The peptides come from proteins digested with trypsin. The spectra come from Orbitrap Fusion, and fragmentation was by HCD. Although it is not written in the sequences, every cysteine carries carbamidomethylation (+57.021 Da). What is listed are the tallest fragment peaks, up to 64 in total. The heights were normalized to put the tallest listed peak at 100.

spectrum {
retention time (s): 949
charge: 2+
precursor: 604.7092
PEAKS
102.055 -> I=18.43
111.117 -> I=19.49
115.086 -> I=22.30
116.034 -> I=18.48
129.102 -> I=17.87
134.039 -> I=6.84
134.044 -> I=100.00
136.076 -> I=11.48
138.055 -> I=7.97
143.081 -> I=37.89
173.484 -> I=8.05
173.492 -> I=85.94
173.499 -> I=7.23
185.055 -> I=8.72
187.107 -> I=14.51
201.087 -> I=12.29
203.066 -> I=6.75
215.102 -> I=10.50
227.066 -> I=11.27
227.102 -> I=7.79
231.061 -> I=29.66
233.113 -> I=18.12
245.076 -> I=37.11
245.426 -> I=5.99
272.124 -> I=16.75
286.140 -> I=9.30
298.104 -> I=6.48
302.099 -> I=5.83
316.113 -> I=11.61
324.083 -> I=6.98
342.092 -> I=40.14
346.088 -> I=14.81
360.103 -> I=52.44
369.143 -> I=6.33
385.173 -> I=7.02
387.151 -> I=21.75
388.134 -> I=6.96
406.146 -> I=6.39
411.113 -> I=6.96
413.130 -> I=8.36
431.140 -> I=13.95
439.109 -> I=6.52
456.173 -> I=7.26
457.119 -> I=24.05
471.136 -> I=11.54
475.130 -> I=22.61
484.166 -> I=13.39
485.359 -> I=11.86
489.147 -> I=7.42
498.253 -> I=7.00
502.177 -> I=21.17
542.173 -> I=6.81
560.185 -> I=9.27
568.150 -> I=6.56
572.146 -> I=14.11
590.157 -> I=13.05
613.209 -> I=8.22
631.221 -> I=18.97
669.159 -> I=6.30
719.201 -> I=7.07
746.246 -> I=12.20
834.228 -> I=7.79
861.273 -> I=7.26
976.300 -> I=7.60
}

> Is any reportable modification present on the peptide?
No.

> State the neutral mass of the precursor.
The expression (m/z − 1.00728) × 2 evaluates to 1207.404 Da.

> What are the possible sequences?
AAEDDEDDDVD (0.99)

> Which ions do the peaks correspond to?
134.044 y1; 360.103 EDD internal; 342.092 EDD-18 internal; 143.081 b2; 475.130 DDED internal; 115.086 a2; 387.151 b4; 502.177 b5; 631.221 b6; 116.034 y1-18; 102.055 imm(E); 233.113 y2; 272.124 b3; 346.088 DDD internal; 431.140 AEDD internal; 484.166 b5-18; 746.246 b7; 316.113 AED internal; 215.102 y2-18; 560.185 y5-18; 613.209 b6-18; 976.300 b9; 489.147 EDDE internal; 861.273 b8; 298.104 AED-18 internal; 369.143 b4-18

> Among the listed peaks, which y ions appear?
y1 and y2.

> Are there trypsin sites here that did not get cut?
No.

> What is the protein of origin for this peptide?
Prothymosin alpha (PTMA, P06454), residues 91 to 101.

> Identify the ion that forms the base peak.
The m/z 134.044 peak is y1, meaning the last residue (D), charge 1+.